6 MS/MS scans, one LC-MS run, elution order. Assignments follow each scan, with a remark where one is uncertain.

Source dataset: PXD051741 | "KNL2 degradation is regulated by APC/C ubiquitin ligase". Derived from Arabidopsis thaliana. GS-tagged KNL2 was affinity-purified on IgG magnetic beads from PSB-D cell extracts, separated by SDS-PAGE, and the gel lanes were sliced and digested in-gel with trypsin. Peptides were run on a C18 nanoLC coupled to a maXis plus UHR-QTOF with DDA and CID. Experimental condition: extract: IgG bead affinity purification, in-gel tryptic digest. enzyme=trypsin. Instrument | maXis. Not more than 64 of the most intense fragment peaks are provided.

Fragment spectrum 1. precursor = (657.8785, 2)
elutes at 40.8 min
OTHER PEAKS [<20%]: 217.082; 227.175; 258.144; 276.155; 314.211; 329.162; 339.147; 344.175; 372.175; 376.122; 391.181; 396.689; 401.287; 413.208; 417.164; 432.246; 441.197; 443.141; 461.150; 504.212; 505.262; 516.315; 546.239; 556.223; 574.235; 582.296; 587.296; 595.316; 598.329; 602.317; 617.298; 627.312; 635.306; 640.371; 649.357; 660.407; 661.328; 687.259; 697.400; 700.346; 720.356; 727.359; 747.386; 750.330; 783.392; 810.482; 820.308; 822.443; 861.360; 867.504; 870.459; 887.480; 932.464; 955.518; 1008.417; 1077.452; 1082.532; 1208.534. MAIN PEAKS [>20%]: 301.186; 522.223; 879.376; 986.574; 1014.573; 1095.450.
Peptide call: RGDIVGVIGFPGK
How sure: 90%
Close rivals: none in contention
Formula: C60H99N17O16; Calculated monoisotopic mass: 1313.7456 Da
Ions assigned:
986.574,a10+
301.186,y3+
1014.573,b10+
867.504,b9+
697.400,b7+
810.482,b8+
598.329,b6+

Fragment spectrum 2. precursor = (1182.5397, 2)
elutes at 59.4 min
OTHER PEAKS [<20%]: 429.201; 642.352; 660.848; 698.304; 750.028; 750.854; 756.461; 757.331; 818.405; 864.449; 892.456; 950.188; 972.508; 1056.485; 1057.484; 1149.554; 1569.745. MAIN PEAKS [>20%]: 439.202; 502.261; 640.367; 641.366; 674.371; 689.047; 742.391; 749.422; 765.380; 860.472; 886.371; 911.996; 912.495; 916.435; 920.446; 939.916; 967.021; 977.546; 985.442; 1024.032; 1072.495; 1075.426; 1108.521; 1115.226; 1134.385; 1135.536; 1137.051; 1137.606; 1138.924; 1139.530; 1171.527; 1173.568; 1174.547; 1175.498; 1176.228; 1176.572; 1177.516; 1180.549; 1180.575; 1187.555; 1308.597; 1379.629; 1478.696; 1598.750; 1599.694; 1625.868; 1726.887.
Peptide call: VDIDQADEVAEADEVSSALMEK
How sure: 90%
Close rivals: none in contention
Formula: C97H158N24O42S; Calculated monoisotopic mass: 2363.0686 Da
Ions assigned:
1379.629,y13+
985.442,b9+
1108.521,y10+
1478.696,y14+
886.371,b8+
765.380,y7+
502.261,y4-H2O+
1308.597,y12+
1599.694,b15+
1056.485,b10+
1057.484,b10+ M+1
864.449,y8+
757.331,b7+

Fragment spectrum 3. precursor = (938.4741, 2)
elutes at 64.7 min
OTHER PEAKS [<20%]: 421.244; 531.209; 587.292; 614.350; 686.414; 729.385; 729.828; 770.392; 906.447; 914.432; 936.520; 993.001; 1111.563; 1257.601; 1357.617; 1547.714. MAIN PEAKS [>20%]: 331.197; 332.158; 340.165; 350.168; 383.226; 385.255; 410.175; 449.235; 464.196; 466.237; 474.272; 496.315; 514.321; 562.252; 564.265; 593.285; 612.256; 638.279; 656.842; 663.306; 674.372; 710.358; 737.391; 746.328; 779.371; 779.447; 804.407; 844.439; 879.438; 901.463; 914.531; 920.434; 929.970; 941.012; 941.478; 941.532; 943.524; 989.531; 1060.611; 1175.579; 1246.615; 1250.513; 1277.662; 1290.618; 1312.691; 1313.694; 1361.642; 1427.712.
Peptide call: VSYVDPWDLDTSIPLR
How sure: 90%
Close rivals: none in contention
Formula: C86H130N20O27; Calculated monoisotopic mass: 1874.9414 Da
Ions assigned:
1313.694,y11+ M+1
1312.691,y11+
564.265,b5+
1427.712,y12+
385.255,y3+
332.158,b3-H2O+
350.168,b3+
449.235,b4+
656.842,y11++
929.970,parent-NH3++
914.531,y8+
686.414,y6+
421.244,a4+

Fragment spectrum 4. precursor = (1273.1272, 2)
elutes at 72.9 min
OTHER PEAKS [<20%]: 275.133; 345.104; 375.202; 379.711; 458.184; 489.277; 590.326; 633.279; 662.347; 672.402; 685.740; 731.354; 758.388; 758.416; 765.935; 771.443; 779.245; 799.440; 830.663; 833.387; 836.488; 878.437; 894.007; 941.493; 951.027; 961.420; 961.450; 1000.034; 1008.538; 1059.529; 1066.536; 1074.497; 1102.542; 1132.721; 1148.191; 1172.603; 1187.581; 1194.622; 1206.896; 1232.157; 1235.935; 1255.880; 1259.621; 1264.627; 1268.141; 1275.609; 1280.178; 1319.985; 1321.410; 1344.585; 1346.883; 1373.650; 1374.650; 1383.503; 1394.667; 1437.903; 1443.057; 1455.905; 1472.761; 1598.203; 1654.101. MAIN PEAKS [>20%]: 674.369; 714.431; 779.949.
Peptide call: VLESVTEVSDIDAIIEQAEEAER
How sure: 90%
Close rivals: none in contention
Formula: C107H177N27O44; Calculated monoisotopic mass: 2544.2443 Da
Ions assigned:
961.420,y8+
1074.497,y9+
1172.603,b11+
1374.650,y12+ M+1
1187.581,y10+
1102.542,y20++
375.202,y3+
1373.650,y12+
1264.627,parent-NH3++
758.388,b7+
633.279,y5+
1059.529,b10+

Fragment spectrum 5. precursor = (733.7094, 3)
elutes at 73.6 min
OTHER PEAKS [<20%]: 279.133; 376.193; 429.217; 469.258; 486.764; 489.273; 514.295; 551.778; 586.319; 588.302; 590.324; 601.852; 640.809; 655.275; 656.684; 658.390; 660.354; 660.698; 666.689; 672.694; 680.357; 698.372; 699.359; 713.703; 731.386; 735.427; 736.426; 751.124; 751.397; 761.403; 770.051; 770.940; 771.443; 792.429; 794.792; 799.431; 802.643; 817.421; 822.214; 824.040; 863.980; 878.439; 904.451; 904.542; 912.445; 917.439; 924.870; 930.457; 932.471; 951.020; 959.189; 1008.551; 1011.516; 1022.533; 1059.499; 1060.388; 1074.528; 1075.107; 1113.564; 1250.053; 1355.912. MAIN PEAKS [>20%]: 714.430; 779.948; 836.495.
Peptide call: KTGGDDVSVAEYLIATFVGEK
How sure: 60%
Close rivals: other 40%
Ions assigned:
751.397,y7+
930.457,b10+
1059.499,b11+
680.357,y6+
912.445,b10-H2O+

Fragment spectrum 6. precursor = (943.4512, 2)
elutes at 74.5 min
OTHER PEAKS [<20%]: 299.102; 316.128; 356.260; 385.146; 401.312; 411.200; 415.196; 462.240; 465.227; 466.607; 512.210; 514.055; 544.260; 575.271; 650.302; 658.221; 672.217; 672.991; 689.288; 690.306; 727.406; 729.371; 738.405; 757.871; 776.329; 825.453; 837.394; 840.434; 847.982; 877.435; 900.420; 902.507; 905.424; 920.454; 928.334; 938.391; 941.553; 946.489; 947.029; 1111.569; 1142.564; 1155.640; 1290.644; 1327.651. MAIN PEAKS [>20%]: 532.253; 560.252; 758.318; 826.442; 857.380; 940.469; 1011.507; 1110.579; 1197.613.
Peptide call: (pyro)-QYVWESVADSSSYLIR
How sure: 90%
Close rivals: none in contention
Formula: C86H124N20O28; Calculated monoisotopic mass: 1884.8894 Da
Ions assigned:
1011.507,y9+
1197.613,y11+
532.253,a4+
560.252,b4+
940.469,y8+
857.380,b7-H2O+
1110.579,y10+
758.318,b6-H2O+
689.288,b5+
316.128,WE internal
415.196,VWE internal
825.453,y7+
776.329,b6+
738.405,y6+